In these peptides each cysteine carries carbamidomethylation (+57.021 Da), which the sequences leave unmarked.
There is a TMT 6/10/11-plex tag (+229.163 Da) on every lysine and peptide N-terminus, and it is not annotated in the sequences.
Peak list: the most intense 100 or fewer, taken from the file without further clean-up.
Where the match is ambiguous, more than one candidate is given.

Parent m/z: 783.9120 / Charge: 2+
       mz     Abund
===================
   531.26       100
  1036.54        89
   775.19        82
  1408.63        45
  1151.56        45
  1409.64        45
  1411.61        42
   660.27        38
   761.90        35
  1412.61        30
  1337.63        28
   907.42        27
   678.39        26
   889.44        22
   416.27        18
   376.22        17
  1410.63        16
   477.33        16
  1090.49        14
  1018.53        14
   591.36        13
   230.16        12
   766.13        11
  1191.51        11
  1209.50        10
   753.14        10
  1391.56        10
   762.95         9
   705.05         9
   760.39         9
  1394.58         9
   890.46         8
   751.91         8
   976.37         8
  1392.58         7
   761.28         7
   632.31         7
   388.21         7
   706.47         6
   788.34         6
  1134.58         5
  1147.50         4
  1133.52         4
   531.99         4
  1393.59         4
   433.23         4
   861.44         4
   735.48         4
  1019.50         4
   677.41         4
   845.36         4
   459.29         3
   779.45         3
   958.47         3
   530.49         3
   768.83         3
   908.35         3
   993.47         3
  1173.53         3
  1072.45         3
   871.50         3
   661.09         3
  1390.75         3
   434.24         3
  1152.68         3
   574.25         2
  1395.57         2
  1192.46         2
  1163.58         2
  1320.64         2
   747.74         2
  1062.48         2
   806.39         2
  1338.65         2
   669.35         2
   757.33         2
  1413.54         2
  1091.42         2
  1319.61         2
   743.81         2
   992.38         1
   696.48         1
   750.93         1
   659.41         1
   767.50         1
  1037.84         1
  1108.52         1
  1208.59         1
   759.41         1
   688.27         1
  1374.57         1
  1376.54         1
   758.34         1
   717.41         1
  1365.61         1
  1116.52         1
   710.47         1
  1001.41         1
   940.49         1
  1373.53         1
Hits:
  WDEQTSNTK - 99%
Molecular formula: C62[13C]8H109N15[15N]2O23
Calculated monoisotopic mass: 1565.8091 Da
Share of listed intensity explained: 58%
Bond coverage: 8 of 8
From protein: U4/U6 small nuclear ribonucleoprotein Prp3 (PRPF3, O43395)
Location: 604-612
Observed mass: 1565.809 Da
Annotated peaks:
m/z 376.22: y1 +K
m/z 477.33: y2 +T
m/z 591.36: y3 +N
m/z 678.39: y4 +S
m/z 779.45: y5 +T
m/z 907.42: y6 +Q
m/z 1036.54: y7 +E
m/z 1151.56: y8 +D
m/z 416.27: b1 +W
m/z 531.26: b2 +D
m/z 660.27: b3 +E
m/z 788.34: b4 +Q
m/z 889.44: b5 +T
m/z 976.37: b6 +S
m/z 1090.49: b7 +N
m/z 1191.51: b8 +T
m/z 459.29: y2-H2O
m/z 574.25: y3-NH3
m/z 1018.53: y7-H2O
m/z 1133.52: y8-H2O
m/z 1134.58: y8-NH3
m/z 871.50: b5-H2O
m/z 958.47: b6-H2O
m/z 1072.45: b7-H2O
m/z 1173.53: b8-H2O
m/z 388.21: a1
m/z 632.31: a3
m/z 760.39: a4
m/z 861.44: a5
m/z 1163.58: a8
m/z 775.19: precursor-H2O++
m/z 661.09: b3 13C
m/z 908.35: y6 13C
m/z 1091.42: b7 13C
m/z 1152.68: y8 13C
m/z 1192.46: b8 13C

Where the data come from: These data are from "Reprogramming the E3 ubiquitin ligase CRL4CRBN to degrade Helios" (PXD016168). The sample was taken from Homo sapiens. The sample: run type: fraction series; strain: Jurkat; material: cells; health: T-cell acute lymphoblastic leukemia cell line; time: 4 hours; tmt channels: vehicle (DMSO) x3, ALV1 1 µM, ALV2 1 µM; fraction: 5. The protein sample was treated with trypsin for digestion. Fragmentation by CID; spectra measured on Orbitrap Fusion Lumos. Low-resolution MS/MS; allow 0.5 m/z on fragment masses.